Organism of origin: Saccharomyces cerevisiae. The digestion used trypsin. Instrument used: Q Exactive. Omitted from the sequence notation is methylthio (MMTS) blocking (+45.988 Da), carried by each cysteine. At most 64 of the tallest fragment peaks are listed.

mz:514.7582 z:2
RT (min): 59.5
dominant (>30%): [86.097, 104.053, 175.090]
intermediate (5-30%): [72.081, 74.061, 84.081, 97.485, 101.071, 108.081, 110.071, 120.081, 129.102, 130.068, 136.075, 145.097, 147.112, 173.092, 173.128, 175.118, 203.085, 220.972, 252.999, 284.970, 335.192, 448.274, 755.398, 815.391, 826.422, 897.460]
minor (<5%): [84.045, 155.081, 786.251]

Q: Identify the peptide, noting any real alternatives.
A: MAAGSYLTSK - 0.99

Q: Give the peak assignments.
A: 147.112 (y(1)), 335.192 (y(3)), 448.274 (y(4)), 755.398 (y(7)), 826.422 (y(8)), 897.460 (y(9)), 203.085 (b(2)), 129.102 (y(1)-H2O), 175.090 (a(2)), 74.061 (imm(T)), 84.081 (imm(K-NH3)), 86.097 (imm(L/I)), 104.053 (imm(M)), 136.075 (imm(Y))

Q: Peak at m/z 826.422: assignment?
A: The ion at m/z 826.422 is y(8), corresponding to the last 8 residues (AGSYLTSK), charge 1+.

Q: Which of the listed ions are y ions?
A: y1, y3, y4, y7, y8 and y9.

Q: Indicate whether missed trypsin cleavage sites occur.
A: There are none.

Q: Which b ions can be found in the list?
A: b2.